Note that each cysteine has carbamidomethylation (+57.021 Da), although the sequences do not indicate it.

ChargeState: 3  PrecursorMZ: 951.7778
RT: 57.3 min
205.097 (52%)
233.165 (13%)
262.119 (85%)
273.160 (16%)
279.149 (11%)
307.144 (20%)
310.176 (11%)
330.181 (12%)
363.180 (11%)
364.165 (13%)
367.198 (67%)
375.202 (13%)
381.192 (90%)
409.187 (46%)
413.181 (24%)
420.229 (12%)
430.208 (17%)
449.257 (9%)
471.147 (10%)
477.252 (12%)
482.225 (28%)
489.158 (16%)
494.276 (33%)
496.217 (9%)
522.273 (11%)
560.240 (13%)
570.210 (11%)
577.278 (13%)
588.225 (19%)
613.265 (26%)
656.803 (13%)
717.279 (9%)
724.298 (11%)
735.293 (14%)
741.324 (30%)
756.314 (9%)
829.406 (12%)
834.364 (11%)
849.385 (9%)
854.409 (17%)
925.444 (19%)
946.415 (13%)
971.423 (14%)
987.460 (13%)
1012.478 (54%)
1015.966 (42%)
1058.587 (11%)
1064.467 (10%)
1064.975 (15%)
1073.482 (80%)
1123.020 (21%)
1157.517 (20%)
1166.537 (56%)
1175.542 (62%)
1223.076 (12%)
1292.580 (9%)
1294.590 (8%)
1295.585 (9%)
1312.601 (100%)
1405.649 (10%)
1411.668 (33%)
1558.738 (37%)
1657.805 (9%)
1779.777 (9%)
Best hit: GFGFISVDGGGSDVFVHYSAIQMDGYK
Conf.: firm
Chemical formula: C130H185N31O40S | Precursor error: -0.0 ppm | Matched intensity: 73% | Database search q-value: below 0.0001 | Precursor neutral mass: 2852.312 Da | Residues whose order the peaks leave open: G1-F2, G10-D13, Y26-K27
Explained peaks:
| m/z | ion |
|---|---|
| 310.176 | y2 |
| 367.198 | y3 |
| 482.225 | y4 |
| 613.265 | y5 |
| 741.324 | y6 |
| 854.409 | y7 |
| 925.444 | y8 |
| 1012.478 | y9 |
| 1175.542 | y10 |
| 1312.601 | y11 |
| 656.803 | y11++ |
| 1411.668 | y12 |
| 1558.738 | y13 |
| 1657.805 | y14 |
| 829.406 | y14++ |
| 987.460 | y18++ |
| 1015.966 | y19++ |
| 1073.482 | y20++ |
| 1123.020 | y21++ |
| 1166.537 | y22++ |
| 1223.076 | y23++ |
| 205.097 | b2 |
| 262.119 | b3 |
| 409.187 | b4 |
| 522.273 | b5 |
| 1295.585 | b14 |
| 724.298 | y6-NH3 |
| 1294.590 | y11-H2O |
| 1064.467 | y20-H2O++ |
| 1064.975 | y20-NH3++ |
| 381.192 | a4 |
| 494.276 | a5 |

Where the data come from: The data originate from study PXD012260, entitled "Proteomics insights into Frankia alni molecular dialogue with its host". Derived from Frankia alni ACN14a. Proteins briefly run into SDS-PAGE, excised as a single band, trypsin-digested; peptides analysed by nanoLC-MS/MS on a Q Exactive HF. Experimental condition: strain: ACN14a. Peptides were produced with trypsin as the protease.